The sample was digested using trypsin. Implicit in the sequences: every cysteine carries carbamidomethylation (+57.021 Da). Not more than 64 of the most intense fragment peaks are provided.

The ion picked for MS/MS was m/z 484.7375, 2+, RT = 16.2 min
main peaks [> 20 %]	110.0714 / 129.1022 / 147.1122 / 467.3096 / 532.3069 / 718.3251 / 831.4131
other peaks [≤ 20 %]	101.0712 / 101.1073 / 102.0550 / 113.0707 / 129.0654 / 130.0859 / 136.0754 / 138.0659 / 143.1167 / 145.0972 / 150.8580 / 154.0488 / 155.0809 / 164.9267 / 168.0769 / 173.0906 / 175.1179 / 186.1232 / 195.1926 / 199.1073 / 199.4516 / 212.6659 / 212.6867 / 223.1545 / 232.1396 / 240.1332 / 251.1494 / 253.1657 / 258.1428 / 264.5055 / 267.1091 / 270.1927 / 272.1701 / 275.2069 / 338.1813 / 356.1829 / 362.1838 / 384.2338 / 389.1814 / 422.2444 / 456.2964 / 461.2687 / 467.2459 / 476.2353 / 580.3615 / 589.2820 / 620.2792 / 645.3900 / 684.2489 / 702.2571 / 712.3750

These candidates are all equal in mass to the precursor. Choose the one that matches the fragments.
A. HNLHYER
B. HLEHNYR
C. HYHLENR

Option B. Matched ions (b and y): 2 for A, 6 for B and 2 for C.

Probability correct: 0.99
Assignments: 102.0550 [imm E] | 110.0714 [imm H] | 136.0754 [imm Y] | 175.1179 [y1] | 223.1545 [a2] | 251.1494 [b2] | 338.1813 [y2] | 362.1838 [b3-H2O] | 589.2820 [y4] | 718.3251 [y5] | 831.4131 [y6]